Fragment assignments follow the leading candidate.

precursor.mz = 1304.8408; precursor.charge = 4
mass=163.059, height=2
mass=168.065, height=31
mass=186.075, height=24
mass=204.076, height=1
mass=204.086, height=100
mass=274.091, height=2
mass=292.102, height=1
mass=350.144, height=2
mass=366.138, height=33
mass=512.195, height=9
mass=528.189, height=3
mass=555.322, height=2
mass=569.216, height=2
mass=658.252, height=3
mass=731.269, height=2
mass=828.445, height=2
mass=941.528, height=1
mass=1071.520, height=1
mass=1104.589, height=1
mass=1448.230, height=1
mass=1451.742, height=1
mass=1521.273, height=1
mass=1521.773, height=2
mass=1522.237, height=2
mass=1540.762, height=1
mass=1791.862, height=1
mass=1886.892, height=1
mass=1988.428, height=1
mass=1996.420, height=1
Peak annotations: nothing assigned
Best hit: no reliable match
Observed mass: 5215.334 Da

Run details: The digesting enzyme was trypsin. The fragmentation method was HCD.